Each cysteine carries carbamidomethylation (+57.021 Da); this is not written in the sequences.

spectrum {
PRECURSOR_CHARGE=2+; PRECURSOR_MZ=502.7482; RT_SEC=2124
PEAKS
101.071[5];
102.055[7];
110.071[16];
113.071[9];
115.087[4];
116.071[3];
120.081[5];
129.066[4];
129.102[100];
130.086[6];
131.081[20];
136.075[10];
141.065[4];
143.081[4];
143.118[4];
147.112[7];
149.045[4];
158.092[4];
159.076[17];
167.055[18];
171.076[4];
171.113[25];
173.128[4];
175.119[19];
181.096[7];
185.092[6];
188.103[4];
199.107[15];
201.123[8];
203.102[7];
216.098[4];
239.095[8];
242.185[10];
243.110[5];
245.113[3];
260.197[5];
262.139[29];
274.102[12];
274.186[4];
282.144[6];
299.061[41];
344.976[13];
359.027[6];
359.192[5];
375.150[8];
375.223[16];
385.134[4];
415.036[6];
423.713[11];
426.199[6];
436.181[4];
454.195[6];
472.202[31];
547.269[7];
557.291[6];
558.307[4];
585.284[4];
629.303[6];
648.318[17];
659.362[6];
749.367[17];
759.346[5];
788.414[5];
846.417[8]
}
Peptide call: ASPTTGDIKD 0.99
Modified residues: none | Formula: C41H69N11O18 | Explained intensity: 30% | Precursor neutral mass: 1003.482 Da | Cleavage: one end was not made by the enzyme
Peak identities: internal PTTGD 472.202 | y2 262.139 | a2 131.081 | y7 749.367 | y6 648.318 | b2 159.076 | y3 375.223 | internal TGD 274.102 | y8++ 423.713 | internal TTGD 375.150 | y8 846.417 | y5 547.269 | b2-H2O 141.065 | internal PTTGDI 585.284 | y2-NH3 245.113

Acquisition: The sample was prepared from Arabidopsis thaliana. Bead-bound IP proteins denatured in GdmCl, filter-aided (10 kDa) trypsin digestion, C18 StageTip desalting; nano-LC C18 90 min gradient on Q Exactive Plus, top-20 DDA HCD. Digestion was done with trypsin. The peptide ions were fragmented by HCD; the mass spectrometer was Q Exactive Plus.